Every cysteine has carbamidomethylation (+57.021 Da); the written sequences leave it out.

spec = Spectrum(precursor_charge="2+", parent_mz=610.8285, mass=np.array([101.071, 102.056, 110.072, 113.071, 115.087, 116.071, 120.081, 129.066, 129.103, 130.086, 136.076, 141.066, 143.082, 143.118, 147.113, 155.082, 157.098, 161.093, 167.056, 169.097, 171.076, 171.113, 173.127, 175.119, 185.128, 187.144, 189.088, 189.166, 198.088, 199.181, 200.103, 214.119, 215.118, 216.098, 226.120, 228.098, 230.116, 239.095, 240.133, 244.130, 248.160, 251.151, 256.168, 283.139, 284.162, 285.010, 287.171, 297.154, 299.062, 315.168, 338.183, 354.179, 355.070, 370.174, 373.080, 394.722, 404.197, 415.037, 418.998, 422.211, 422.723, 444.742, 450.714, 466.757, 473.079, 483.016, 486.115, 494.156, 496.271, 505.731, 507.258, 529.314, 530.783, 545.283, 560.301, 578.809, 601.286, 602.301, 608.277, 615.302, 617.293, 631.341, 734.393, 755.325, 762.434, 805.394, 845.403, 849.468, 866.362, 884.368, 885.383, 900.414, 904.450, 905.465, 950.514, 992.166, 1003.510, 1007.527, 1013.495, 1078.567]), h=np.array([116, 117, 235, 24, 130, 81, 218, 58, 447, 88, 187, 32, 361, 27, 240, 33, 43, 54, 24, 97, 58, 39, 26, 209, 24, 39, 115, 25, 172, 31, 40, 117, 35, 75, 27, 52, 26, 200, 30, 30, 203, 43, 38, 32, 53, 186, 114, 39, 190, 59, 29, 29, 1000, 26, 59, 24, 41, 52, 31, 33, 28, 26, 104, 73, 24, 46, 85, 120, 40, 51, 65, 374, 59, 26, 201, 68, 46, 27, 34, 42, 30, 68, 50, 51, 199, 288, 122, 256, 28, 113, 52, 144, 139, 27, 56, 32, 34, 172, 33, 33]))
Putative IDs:
- AAAGTSGSGSLITK: 0.99
Modified residues: none; Formula: C50H89N15O20; Share of listed intensity explained: 26%; Protein match: Uncharacterized protein (Tb07.21H15.350, Q57XS5); Protein positions: 647-660; Protein's organism: Trypanosoma brucei; Observed mass: 1219.642 Da
Peak labels: [(147.113, "y1"), (248.160, "y2"), (762.434, "y8"), (849.468, "y9"), (950.514, "y10"), (1007.527, "y11"), (1078.567, "y12"), (143.082, "b2"), (214.119, "b3"), (129.103, "y1-H2O"), (130.086, "y1-NH3"), (466.757, "y10-H2O²⁺"), (530.783, "y12-H2O²⁺"), (354.179, "b5-H2O"), (115.087, "a2"), (200.103, "internal AAG")]

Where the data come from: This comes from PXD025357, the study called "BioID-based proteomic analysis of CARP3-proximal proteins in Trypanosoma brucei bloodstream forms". Sample source (organism): Trypanosoma brucei. The sample: material: cells; time: bloodstream form. The protease here was trypsin. These spectra were measured on Q Exactive. The peak lists were processed by MaxQuant, which moves fragments of known charge to their 1+ m/z.